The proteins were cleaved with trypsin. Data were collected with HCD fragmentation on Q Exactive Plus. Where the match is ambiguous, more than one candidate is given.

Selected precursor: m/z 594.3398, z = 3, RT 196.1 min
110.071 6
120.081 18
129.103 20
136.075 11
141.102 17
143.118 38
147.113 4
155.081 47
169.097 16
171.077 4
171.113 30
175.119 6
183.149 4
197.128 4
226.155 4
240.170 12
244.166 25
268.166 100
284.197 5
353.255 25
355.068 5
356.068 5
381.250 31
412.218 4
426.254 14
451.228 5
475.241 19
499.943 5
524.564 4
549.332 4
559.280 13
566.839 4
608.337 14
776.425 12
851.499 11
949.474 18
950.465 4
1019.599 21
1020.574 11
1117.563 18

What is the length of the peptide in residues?
Its length is 17 residues.

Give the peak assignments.
147.113 → y1
244.166 → y2
949.474 → y8
475.241 → y8^2
1117.563 → y10
499.943 → y14^3
171.113 → b2
284.197 → b3
381.250 → b4
129.103 → y1-H2O
226.155 → y2-H2O
851.499 → y8-H3PO4
426.254 → y8-H3PO4^2
566.839 → y11-H3PO4^2
143.118 → a2
353.255 → a4
141.102 → int(PA-CO)
155.081 → int(PG)
169.097 → int(PA)
268.166 → int(LPG)
412.218 → int(PADK)

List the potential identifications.
GLLPGLLPAPADKLT[Phospho]PK - 99%